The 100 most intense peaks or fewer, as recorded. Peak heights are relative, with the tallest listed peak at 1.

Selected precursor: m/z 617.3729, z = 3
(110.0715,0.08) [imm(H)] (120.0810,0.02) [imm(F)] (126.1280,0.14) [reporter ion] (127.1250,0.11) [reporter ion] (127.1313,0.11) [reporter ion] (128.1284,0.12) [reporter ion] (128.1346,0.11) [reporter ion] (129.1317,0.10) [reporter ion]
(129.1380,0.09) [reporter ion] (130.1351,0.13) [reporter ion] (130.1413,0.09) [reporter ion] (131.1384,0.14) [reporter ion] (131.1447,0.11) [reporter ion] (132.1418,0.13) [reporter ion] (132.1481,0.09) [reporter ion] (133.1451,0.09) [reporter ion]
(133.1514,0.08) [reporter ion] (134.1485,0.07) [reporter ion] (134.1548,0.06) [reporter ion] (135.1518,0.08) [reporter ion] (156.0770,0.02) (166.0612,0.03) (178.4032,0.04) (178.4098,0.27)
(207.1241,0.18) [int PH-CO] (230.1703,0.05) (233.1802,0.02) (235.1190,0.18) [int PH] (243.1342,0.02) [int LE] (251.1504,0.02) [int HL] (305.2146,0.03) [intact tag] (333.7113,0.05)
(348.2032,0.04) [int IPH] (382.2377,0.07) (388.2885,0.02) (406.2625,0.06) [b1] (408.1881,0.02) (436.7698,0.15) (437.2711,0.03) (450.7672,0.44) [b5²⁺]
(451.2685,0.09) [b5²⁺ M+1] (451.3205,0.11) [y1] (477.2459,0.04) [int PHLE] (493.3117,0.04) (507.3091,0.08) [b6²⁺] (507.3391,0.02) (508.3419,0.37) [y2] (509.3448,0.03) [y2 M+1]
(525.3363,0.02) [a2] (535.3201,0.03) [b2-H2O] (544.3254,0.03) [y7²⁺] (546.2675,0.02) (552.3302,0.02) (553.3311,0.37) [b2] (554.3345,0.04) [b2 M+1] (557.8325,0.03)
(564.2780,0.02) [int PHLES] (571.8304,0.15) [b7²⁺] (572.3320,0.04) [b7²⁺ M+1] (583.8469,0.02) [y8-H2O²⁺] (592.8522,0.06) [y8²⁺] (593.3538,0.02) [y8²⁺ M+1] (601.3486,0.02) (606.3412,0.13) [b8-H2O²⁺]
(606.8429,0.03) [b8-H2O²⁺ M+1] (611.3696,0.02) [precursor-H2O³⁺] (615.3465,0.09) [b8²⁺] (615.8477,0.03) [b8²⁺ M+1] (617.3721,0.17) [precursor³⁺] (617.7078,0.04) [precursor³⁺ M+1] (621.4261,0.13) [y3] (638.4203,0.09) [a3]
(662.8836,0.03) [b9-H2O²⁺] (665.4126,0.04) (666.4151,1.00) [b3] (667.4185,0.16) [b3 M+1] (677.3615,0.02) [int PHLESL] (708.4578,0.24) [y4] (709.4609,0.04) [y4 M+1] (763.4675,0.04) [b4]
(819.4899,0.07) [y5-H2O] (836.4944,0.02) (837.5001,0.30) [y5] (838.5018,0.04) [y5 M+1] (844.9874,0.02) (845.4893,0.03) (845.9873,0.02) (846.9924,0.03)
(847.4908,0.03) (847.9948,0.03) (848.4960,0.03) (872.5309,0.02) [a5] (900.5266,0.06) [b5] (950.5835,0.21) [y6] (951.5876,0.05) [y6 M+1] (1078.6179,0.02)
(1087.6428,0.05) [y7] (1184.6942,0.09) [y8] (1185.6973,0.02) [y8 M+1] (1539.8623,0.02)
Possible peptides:
  [+304.2071]-TFIPHLESLGK[+304.2071] - 0.99
Mods: a TMTpro tag on the N-terminus and a TMTpro tag on K11 | Formula: C74[13C]14H142N16[15N]4O22 | Error: +0.5 ppm | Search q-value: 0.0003 | Organism: Homo sapiens | Neutral mass: 1849.097 Da

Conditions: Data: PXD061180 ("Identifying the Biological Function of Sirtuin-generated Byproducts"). Sample: Homo sapiens. Conditions of this sample: strain: HCT116; material: cell lysate; extract: soluble fraction after 48-58 °C heat gradient; multiplexed treatments: water control, O-acetyl-ADP-ribose, ADP-ribose, nicotinamide, NAD, AMP (1 mM each). Proteolysis: trypsin. Which instrument and fragmentation? Orbitrap Fusion Lumos and HCD.